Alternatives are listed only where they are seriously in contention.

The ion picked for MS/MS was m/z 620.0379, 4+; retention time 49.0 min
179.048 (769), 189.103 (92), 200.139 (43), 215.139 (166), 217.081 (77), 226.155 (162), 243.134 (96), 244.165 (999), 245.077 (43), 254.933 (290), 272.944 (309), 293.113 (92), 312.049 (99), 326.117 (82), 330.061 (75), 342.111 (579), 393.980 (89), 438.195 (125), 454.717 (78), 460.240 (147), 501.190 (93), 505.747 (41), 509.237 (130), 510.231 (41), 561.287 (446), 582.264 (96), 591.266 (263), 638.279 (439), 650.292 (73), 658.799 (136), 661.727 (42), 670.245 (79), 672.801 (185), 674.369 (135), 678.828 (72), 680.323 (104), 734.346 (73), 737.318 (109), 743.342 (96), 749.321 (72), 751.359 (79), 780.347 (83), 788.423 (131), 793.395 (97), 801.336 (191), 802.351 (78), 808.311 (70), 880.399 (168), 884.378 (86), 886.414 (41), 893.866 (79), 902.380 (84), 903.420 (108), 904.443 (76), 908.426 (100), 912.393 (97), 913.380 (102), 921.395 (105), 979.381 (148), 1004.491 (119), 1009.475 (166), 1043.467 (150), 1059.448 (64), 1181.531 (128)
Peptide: KPLHADMDTN(deam)GYETDNLTTDPK
Conf.: near certain
Modified residues: deamidation on N10 | Theoretical neutral mass: 2476.1064 Da | Precursor mass error: +6.5 ppm | Explained intensity: 37% | Bond coverage: 12 of 21 | Protein match: Mesoderm induction early response protein 1 (MIER1, Q8N108) | Residues: 435-456 | Neutral mass: 2476.122 Da
Matched peaks:
  244.165 y2
  460.240 y4
  561.287 y5
  674.369 y6
  788.423 y7
  1004.491 y9
  226.155 b2
  793.395 b7
  908.426 b8
  454.717 b8 2+
  1009.475 b9
  1181.531 b11
  591.266 b11 2+
  672.801 b12 2+
  737.318 b13 2+
  902.380 b16 2+
  886.414 y8-NH3
  582.264 b11-H2O 2+
  893.866 b16-NH3 2+

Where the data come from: The biological material was derived from Homo sapiens. The sample: material: peripheral blood mononuclear cell nuclear extract; treatment: none (nuclear proteome); extract: nuclear extract, FASP digest; method: label-free, SAX fractionation; fraction: SAX pH 3. Cleavage enzyme: trypsin. Fragmentation = HCD.